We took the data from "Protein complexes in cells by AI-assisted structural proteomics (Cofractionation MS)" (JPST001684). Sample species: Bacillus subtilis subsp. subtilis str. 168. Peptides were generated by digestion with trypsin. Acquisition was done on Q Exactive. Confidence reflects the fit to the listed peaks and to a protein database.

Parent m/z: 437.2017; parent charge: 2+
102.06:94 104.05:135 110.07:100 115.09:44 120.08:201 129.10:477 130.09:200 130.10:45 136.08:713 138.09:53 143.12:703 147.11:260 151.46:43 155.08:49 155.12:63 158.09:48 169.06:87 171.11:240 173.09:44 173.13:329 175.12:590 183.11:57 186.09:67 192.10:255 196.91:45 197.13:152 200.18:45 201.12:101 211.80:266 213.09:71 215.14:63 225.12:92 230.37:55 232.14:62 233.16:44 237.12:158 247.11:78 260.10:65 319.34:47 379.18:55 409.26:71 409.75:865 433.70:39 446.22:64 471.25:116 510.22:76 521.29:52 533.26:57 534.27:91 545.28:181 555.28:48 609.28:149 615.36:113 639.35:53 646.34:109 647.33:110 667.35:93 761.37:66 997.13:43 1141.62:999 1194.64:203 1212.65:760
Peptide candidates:
- YTVMM(ox)GR: 0.80
- YTVM(ox)MGR: 0.20
From protein: Adenylosuccinate lyase (purB, P12047) | Taxon: Bacillus subtilis | Observed mass: 872.389 Da
Explained peaks (first sequence): 175.12 is y1 +R, 232.14 is y2 +G, 379.18 is y3 +M(ox), 510.22 is y4 +M, 609.28 is y5 +V, 158.09 is y1-17, 446.22 is y4-64, 646.34 is y6-64, 247.11 is b2-18, 237.12 is a2, 104.05 is immonium M, 136.08 is immonium Y